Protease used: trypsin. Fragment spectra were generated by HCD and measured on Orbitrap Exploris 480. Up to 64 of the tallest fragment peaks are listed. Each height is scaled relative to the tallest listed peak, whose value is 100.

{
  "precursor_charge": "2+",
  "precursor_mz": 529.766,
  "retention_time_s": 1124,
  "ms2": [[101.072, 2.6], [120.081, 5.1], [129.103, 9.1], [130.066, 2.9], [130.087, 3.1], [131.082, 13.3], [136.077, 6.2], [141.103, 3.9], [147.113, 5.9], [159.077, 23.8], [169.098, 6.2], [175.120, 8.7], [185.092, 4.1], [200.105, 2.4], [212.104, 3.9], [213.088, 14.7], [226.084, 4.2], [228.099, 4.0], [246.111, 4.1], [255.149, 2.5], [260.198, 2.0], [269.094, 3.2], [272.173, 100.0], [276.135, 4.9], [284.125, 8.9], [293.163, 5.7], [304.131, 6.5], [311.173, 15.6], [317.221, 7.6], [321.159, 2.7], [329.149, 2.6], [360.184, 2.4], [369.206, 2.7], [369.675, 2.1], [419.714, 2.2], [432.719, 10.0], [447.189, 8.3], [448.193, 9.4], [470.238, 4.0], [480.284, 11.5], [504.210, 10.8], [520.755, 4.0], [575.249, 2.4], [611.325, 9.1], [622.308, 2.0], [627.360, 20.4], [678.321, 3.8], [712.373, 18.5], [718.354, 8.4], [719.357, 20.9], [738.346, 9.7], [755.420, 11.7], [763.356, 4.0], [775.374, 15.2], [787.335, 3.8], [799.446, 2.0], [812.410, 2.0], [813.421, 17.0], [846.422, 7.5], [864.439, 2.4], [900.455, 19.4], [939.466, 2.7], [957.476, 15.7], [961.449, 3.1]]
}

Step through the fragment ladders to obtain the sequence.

The precursor ion at m/z 529.766 carries charge 2+, so its neutral mass is 1057.517 Da.

The y series goes from the C-terminus, and its starting value is water plus a proton (19.018):
y1 147.113: +128.095 = K
y2 260.198: +113.085 = L/I
y3 317.221: +57.023 = G
y4 480.284: +163.063 = Y
y5 611.325: +131.041 = M
y6 712.373: +101.048 = T
y7 813.421: +101.048 = T
y8 900.455: +87.034 = S
y9 957.476: +57.021 = G
From the end of the y ladder to the whole peptide (MH+): 101.05 = T

From a start of one proton (1.007), the b ions read from the N-terminal end:
b2 159.077: +158.070 = a gap (could be A + S, or G + T, in either order)
b3 246.111: +87.034 = S

The match is the peptide TGSTTMYGLK. Its calculated mass is 1057.511 Da. Caveat: nothing in these steps tells L from I.

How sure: firm
Assigned peaks:
mz,ion
129.103,y1-H2O+
130.087,y1-NH3+
131.082,a2+
136.077,Imm-Y
147.113,y1+
159.077,b2+
228.099,b3-H2O+
246.111,b3+
260.198,y2+
317.221,y3+
329.149,b4-H2O+
470.238,y9-H2O++
480.284,y4+
611.325,y5+
712.373,y6+
813.421,y7+
900.455,y8+
939.466,y9-H2O+
957.476,y9+